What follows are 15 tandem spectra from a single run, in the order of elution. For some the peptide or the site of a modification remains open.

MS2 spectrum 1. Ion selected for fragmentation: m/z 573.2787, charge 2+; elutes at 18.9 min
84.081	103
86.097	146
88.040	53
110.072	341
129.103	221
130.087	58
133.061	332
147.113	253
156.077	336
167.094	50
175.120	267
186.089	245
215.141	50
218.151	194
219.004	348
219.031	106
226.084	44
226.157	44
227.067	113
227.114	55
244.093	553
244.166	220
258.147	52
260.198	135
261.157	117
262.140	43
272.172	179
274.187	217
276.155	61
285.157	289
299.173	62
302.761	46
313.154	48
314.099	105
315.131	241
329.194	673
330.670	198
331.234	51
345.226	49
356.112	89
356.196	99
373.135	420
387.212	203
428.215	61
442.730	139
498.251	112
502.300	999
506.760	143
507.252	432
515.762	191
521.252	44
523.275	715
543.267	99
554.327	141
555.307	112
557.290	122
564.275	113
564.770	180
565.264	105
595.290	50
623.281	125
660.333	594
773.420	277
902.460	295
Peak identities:
mz,ion
175.120,y1
272.172,y2
329.194,y3
523.275,y4
262.140,y4^2
660.333,y5
330.670,y5^2
773.420,y6
387.212,y6^2
902.460,y7
515.762,y8^2
244.093,b2
373.135,b3
623.281,b5
442.730,y7-H2O^2
506.760,y8-H2O^2
507.252,y8-NH3^2
226.084,b2-H2O
227.067,b2-NH3
356.112,b3-NH3
88.040,a1
564.275,precursor-H2O^2
564.770,precursor-NH3^2
86.097,L/I immonium
110.072,H immonium
Leading candidate: DQELHH(+57.02)GPR
P(correct): 75%

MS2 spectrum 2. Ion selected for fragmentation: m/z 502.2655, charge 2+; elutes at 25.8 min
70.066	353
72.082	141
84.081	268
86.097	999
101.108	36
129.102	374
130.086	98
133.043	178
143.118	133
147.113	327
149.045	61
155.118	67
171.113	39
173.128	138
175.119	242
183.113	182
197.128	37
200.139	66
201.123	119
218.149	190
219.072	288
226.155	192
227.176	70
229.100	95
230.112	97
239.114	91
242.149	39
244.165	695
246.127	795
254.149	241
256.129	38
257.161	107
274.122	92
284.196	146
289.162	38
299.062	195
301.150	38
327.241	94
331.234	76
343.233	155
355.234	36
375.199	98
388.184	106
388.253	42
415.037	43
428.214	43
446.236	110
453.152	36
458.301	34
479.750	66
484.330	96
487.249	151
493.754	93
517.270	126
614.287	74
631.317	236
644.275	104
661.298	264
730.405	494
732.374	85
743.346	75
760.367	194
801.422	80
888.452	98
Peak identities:
mz,ion
147.113,y1
244.165,y2
343.233,y3
730.405,y6
274.122,b2
661.298,b5
760.367,b6
129.102,y1-H2O
130.086,y1-NH3
226.155,y2-H2O
644.275,b5-NH3
743.346,b6-NH3
133.043,a1
246.127,a2
732.374,a6
493.754,precursor-NH3^2
173.128,LS-CO internal
183.113,LS-H2O internal
197.128,VP internal
201.123,LS internal
301.150,K(+57.02)D internal
388.184,SK(+57.02)D internal
487.249,SK(+57.02)DV internal
70.066,P immonium
72.082,V immonium
84.081,K-NH3 immonium
86.097,L/I immonium
101.108,K immonium
Leading candidate: C(+57.02)LSK(+57.02)DVPK
P(correct): 45%

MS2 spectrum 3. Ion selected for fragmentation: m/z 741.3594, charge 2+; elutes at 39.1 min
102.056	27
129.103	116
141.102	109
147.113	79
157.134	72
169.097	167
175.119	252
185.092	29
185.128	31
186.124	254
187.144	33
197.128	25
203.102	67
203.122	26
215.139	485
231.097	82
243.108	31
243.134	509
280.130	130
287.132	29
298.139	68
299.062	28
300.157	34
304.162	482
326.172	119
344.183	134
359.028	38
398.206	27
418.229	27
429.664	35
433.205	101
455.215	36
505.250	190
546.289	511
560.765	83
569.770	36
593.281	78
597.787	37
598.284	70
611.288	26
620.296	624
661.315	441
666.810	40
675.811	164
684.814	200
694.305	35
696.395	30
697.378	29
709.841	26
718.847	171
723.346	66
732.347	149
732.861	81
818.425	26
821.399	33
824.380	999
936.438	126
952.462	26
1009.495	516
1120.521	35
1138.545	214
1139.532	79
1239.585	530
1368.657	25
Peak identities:
mz,ion
175.119,y1
304.162,y2
433.205,y3
546.289,y4
661.315,y5
824.380,y6
1009.495,y7
505.250,y7^2
1138.545,y8
569.770,y8^2
1239.585,y9
620.296,y9^2
684.814,y10^2
243.134,b2
344.183,b3
821.399,b6
936.438,b7
287.132,y2-NH3
1120.521,y8-H2O
560.765,y8-H2O^2
611.288,y9-H2O^2
675.811,y10-H2O^2
326.172,b3-H2O
455.215,b4-H2O
215.139,a2
203.102,ET-CO internal
231.097,ET internal
102.056,E immonium
Leading candidate: LETEK(+57.02)YDLEER
P(correct): 75%

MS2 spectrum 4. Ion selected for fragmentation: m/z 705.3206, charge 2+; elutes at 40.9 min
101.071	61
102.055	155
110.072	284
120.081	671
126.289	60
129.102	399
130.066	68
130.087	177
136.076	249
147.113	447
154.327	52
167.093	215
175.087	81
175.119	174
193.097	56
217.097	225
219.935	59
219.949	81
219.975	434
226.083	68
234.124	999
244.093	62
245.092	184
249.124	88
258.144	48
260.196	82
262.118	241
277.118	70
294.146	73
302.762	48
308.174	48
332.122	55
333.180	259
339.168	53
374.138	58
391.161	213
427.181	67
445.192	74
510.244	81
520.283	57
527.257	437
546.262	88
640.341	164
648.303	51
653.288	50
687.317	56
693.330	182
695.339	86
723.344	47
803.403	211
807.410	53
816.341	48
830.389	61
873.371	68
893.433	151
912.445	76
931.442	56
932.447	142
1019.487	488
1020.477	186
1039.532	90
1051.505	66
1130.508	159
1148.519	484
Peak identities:
mz,ion
147.113,y1
333.180,y3
527.257,y4
640.341,y5
803.403,y6
932.447,y7
1019.487,y8
510.244,y8^2
1148.519,y9
648.303,y10^2
262.118,b2
391.161,b3
129.102,y1-H2O
130.087,y1-NH3
258.144,y2-H2O
1130.508,y9-H2O
245.092,b2-NH3
374.138,b3-NH3
234.124,a2
249.124,FE-CO internal
277.118,FE internal
308.174,IH(+57.02) internal
102.055,E immonium
110.072,H immonium
120.081,F immonium
136.076,Y immonium
Leading candidate: NFESEYIH(+57.02)GEK
P(correct): 75%

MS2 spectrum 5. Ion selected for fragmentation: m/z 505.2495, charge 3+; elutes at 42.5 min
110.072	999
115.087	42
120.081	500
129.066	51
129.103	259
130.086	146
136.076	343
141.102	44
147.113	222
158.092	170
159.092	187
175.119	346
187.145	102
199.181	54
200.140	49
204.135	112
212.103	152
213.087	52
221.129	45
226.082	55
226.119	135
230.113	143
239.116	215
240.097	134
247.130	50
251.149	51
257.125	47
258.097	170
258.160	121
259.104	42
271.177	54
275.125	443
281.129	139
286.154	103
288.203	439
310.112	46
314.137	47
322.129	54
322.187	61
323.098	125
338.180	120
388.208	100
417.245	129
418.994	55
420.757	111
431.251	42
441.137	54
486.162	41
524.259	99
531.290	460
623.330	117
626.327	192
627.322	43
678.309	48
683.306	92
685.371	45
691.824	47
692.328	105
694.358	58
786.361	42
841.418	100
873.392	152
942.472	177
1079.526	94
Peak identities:
mz,ion
147.113,y1
204.135,y2
626.327,y6
786.361,y7
873.392,y8
257.125,b2
129.103,y1-H2O
130.086,y1-NH3
239.116,b2-H2O
240.097,b2-NH3
338.180,b3-H2O
524.259,b4-H2O
623.330,b5-H2O
110.072,H immonium
159.092,W immonium
Leading candidate: QQVWVSC(+57.02)N(+0.98)GHLGK
P(correct): 85%

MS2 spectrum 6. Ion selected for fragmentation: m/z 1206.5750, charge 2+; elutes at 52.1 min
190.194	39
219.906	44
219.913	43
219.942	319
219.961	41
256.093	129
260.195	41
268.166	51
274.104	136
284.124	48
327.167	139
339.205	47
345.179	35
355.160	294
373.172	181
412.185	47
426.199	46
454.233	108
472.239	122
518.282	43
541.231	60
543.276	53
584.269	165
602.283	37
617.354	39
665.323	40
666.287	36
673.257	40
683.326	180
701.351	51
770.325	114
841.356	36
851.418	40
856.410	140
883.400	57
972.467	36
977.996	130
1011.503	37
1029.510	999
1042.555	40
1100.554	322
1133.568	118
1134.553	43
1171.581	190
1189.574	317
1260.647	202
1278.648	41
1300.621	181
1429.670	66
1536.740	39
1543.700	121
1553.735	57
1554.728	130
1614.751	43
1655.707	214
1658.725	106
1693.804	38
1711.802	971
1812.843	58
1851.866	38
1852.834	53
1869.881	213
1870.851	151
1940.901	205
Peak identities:
mz,ion
260.195,y2
518.282,y4
617.354,y5
1029.510,y8
1100.554,y9
1171.581,y10
1300.621,y11
1429.670,y12
1543.700,y13
1614.751,y14
1711.802,y15
856.410,y15^2
1812.843,y16
1869.881,y17
1940.901,y18
274.104,b3
373.172,b4
472.239,b5
543.276,b6
701.351,b8
1011.503,y8-H2O
1693.804,y15-H2O
1851.866,y17-H2O
1852.834,y17-NH3
256.093,b3-H2O
355.160,b4-H2O
454.233,b5-H2O
683.326,b8-H2O
851.418,b10-H2O
345.179,a4
327.167,AGTP internal
412.185,PANE internal
770.325,PEE(+57.02)VEE internal
Leading candidate: ADSVVAGTPANEEAAPEE(+57.02)VEEIK
P(correct): 40%
Not ruled out: ADSVVAGTPANEEAAPE(+57.02)EVEEIK, 35%
Localization is not certain.

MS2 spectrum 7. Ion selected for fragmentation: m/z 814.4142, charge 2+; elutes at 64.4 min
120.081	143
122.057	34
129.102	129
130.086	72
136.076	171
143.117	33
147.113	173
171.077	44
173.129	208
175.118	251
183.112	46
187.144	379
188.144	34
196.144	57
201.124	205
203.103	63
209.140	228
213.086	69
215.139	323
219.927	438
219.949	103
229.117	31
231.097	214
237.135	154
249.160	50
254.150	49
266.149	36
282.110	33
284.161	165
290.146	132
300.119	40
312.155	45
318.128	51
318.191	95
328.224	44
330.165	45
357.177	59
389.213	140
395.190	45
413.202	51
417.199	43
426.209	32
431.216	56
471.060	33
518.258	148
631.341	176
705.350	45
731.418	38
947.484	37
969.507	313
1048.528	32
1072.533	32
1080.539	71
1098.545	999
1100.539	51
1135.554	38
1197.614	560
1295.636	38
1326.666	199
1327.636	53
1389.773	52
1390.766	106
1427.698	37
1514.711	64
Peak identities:
mz,ion
175.118,y1
290.146,y2
389.213,y3
518.258,y4
631.341,y5
969.507,y8
1098.545,y9
1197.614,y10
1326.666,y11
1427.698,y12
1514.711,y13
201.124,b2
431.216,b4
1080.539,y9-H2O
705.350,y12-H2O^2
183.112,b2-H2O
284.161,b3-H2O
413.202,b4-H2O
173.129,a2
203.103,TE-CO internal
213.086,TE-H2O internal
229.117,EV internal
231.097,TE internal
300.119,STE-H2O internal
312.155,TEV-H2O internal
318.128,STE internal
330.165,TEV internal
417.199,STEV internal
Leading candidate: LSTEVED(-18.01)LQLEVDR
P(correct): 85%

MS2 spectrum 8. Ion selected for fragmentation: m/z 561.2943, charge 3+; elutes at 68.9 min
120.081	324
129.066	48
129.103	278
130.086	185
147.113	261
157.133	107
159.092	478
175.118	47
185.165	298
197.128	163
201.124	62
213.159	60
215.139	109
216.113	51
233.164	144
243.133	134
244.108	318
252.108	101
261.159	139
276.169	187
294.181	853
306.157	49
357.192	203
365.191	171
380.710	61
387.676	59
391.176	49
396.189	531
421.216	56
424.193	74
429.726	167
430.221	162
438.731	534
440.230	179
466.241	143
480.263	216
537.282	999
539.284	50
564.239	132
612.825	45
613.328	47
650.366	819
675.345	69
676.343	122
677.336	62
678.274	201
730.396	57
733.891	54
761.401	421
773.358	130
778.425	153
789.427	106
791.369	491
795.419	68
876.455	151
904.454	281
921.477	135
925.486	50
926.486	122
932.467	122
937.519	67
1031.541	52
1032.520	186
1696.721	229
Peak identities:
mz,ion
147.113,y1
294.181,y2
480.263,y3
537.282,y4
650.366,y5
778.425,y6
365.191,b3
466.241,b4
676.343,b6
791.369,b7
396.189,b7^2
904.454,b8
1032.520,b9
129.103,y1-H2O
130.086,y1-NH3
276.169,y2-H2O
761.401,y6-NH3
773.358,b7-H2O
387.676,b7-NH3^2
876.455,a8
197.128,TL-H2O internal
215.139,TL internal
216.113,GW-CO internal
244.108,GW internal
252.108,NH internal
357.192,IGW internal
391.176,GWF internal
120.081,F immonium
159.092,W immonium
Leading candidate: LNHTLN(-17.03)DLQIGWFK
P(correct): 75%

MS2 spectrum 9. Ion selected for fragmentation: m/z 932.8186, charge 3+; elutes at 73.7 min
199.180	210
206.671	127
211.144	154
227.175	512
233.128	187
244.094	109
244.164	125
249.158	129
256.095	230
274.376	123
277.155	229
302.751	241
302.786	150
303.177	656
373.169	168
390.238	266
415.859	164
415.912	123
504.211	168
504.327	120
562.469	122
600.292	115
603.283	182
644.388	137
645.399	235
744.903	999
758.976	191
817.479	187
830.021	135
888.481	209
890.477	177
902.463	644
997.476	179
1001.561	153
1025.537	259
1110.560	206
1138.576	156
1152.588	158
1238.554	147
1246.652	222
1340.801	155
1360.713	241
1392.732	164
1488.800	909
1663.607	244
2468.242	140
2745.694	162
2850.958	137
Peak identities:
mz,ion
303.177,y2
997.476,y8
1110.560,y9
1488.800,y13
744.903,y13^2
902.463,y16^2
373.169,b4
504.211,b5
603.283,b6
1025.537,b19^2
256.095,b3-H2O
199.180,IL-CO internal
227.175,IL internal
244.094,DQ internal
249.158,LY-CO internal
277.155,LY internal
390.238,ILY internal
Leading candidate: DTGVMVILYPSMPPALLHNSQLDQR via the M+1 peak
P(correct): 90%

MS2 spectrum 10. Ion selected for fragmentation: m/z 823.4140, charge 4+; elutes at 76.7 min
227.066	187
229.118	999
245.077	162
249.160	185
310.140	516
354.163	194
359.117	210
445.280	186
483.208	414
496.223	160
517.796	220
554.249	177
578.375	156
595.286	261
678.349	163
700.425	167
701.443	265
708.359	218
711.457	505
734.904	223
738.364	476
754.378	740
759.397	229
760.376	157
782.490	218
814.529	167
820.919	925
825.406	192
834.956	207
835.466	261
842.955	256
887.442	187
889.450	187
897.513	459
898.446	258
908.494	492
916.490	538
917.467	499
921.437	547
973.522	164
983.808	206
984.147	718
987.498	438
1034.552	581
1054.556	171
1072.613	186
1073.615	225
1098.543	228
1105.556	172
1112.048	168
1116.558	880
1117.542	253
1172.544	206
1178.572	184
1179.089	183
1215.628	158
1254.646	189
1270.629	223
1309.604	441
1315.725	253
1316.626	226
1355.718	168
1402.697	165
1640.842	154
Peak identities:
mz,ion
754.378,y6
1640.842,y13
820.919,y13^2
889.450,y14^2
983.808,y23^3
229.118,b2
1179.089,b19-NH3^2
310.140,PPD internal
496.223,PPDW internal
595.286,PPDWV internal
Leading candidate: EVIPPDWVLDYWHPLEK(+57.02)AQYPEYFAK
P(correct): 35%
Not ruled out: EVIPPDWVLDYWHPLE(+57.02)KAQYPEYFAK, 5%
Localization is not certain.

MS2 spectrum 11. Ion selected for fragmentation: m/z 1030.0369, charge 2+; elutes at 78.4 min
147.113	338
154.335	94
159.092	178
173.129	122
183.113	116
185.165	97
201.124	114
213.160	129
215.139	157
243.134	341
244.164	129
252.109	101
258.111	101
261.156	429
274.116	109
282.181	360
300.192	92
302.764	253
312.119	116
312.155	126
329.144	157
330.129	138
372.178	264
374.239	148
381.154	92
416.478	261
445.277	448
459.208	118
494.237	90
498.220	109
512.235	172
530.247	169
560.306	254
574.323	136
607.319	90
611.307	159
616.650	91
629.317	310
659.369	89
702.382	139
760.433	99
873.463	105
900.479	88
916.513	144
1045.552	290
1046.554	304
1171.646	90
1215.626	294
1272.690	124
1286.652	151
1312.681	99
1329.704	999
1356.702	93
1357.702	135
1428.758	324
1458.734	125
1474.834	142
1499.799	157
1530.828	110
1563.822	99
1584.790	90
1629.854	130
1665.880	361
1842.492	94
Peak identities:
mz,ion
147.113,y1
261.156,y2
374.239,y3
445.277,y4
574.323,y5
702.382,y6
916.513,y8
1045.552,y9
1272.690,y11
1329.704,y12
1428.758,y13
1499.799,y14
300.192,b3
629.317,b6
1312.681,y12-NH3
282.181,b3-H2O
611.307,b6-H2O
173.129,SL-CO internal
183.113,SL-H2O internal
201.124,SL internal
215.139,TL internal
243.134,LE internal
258.111,QE internal
312.119,EEA-H2O internal
329.144,QEA internal
330.129,EEA internal
372.178,LEE internal
459.208,SLEE internal
1046.554,y9+i
Leading candidate: VSLEEAVGNIETLQEALNK via the M+2 peak
P(correct): 90%

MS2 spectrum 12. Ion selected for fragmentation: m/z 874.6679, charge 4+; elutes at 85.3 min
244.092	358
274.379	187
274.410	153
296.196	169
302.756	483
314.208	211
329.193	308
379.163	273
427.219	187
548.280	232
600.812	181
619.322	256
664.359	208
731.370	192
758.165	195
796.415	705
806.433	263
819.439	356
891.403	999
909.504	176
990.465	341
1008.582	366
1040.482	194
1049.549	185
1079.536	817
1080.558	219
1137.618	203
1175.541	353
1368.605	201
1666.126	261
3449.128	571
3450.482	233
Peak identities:
mz,ion
548.280,y4
619.322,y5
819.439,y7
1079.536,y9
244.092,b3
731.370,y13-H2O^2
427.219,PSEI internal
Leading candidate: GDAYPSEIGASVHMVMQELGQTNPYSLAWQSK via the M+1 peak
P(correct): 55%

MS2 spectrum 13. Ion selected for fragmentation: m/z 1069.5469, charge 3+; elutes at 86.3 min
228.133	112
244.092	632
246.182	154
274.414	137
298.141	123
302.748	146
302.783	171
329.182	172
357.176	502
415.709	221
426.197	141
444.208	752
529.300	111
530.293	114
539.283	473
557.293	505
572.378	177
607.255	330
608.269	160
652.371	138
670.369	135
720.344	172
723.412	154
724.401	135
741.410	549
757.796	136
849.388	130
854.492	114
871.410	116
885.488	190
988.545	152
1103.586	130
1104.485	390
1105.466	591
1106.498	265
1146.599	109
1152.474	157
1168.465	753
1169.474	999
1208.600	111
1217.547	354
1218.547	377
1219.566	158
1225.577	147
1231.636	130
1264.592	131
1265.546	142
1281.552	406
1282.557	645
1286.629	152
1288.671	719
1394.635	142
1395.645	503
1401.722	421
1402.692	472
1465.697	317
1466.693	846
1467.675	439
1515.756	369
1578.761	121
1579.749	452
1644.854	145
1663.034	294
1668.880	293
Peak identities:
mz,ion
246.182,y2
572.378,y5
1103.586,y10
1231.636,y11
1288.671,y12
1644.854,y15
871.410,b9
Leading candidate: NVDTVDAGVYTIEAINELGQDESSINLVVK via the M+1 peak
P(correct): 60%

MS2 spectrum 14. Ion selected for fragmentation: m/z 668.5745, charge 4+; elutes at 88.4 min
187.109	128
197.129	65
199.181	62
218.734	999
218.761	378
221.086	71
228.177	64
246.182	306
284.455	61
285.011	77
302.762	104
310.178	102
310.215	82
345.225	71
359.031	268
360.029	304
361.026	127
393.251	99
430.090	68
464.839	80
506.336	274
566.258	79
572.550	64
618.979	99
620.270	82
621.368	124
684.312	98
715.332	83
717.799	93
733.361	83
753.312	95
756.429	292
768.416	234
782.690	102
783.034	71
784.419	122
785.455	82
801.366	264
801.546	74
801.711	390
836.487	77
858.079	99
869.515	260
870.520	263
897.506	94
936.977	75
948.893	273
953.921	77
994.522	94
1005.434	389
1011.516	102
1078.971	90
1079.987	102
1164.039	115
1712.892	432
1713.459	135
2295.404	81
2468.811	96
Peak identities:
mz,ion
246.182,y2
393.251,y3
197.129,y3^2
506.336,y4
621.368,y5
784.419,y6
897.506,y7
801.366,y21^3
858.079,y23^3
717.799,b14^2
994.522,y8-NH3
1164.039,y20-H2O^2
Leading candidate: VGLGGDGEDTHVQMLLNLYDLFVK + a calcium ion in place of two protons (+37.947 Da) (site open)
P(correct): 40%

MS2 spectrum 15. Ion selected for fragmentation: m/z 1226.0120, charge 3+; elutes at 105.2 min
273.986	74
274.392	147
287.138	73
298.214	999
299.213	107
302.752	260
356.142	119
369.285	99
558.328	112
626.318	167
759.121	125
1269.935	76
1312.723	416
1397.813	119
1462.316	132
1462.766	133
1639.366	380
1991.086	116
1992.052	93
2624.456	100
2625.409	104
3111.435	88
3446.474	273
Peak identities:
mz,ion
558.328,y5
1991.086,y17
2624.456,y22
1312.723,y22^2
1639.366,y29^2
298.214,b3
Leading candidate: LALVPEEGAGLPIYFLSYLQSLFILRPDNPISK via the M+2 peak
P(correct): 60%

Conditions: Sample from Drosophila melanogaster. Sample conditions: material: flight muscle. Protease used: trypsin. The measurements used Q Exactive HF as the mass spectrometer and HCD for fragmentation.